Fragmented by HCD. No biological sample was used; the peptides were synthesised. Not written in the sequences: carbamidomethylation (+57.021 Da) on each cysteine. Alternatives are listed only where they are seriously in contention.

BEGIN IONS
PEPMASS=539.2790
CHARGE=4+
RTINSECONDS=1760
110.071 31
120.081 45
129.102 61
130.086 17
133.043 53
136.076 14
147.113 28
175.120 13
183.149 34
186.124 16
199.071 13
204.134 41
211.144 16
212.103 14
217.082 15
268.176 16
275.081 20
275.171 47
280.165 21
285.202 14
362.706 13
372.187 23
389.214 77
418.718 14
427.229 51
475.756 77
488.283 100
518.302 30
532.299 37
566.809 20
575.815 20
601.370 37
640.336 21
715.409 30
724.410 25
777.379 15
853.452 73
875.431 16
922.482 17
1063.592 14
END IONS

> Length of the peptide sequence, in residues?
The peptide is 19 residues long.

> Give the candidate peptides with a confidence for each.
KRPNVEEPLSECNLVNAGK
How sure: 99%
Alternative assignments: none in contention

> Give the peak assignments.
mz,ion
488.283,y5
475.756,b8++
389.214,y4
853.452,b7
129.102,y1-H2O
133.043,immonium C(cam)
427.229,b7++
275.171,y3
204.134,y2
532.299,b9++
601.370,y6
183.149,PL-CO internal
715.409,y7
147.113,y1
724.410,b6
372.187,y4-NH3
640.336,b11++
566.809,b10-H2O++
275.081,CN internal
575.815,b10++
130.086,y1-NH3
211.144,PL internal
186.124,y2-H2O
268.176,b2-NH3
777.379,b13++
217.082,SE internal
418.718,b7-NH3++
212.103,PN internal
1063.592,b9
285.202,b2
199.071,SE-H2O internal
362.706,b6++